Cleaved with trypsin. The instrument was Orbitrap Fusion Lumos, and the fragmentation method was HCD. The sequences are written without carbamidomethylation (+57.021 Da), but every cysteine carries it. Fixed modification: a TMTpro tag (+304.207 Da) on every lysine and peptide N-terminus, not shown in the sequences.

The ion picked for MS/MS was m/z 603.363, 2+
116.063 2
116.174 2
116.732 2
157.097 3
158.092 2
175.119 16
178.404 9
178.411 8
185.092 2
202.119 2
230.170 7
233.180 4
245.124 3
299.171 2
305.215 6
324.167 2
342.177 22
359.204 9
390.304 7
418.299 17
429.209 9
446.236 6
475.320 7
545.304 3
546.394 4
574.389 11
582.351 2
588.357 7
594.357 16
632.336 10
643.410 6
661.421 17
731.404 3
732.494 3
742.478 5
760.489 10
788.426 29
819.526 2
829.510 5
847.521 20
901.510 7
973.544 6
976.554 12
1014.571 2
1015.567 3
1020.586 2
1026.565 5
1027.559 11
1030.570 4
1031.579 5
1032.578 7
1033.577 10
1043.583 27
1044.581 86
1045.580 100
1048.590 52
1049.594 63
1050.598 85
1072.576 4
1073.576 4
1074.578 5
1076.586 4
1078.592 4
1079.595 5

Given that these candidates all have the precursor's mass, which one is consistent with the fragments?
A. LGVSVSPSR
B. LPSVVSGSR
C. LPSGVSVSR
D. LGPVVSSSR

LGVSVSPSR (A).

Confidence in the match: almost certain
Peak assignments:
mz,ion
158.092,y1-NH3
175.119,y1
245.124,y2-NH3
305.215,whole tag
342.177,y3-NH3
359.204,y3
390.304,a1
418.299,b1
429.209,y4-NH3
446.236,y4
475.320,b2
545.304,y5
546.394,a3
574.389,b3
594.357,parent-H2O++
632.336,y6
643.410,b4-H2O
661.421,b4
731.404,y7
732.494,a5
742.478,b5-H2O
760.489,b5
788.426,y8
819.526,a6
829.510,b6-H2O
847.521,b6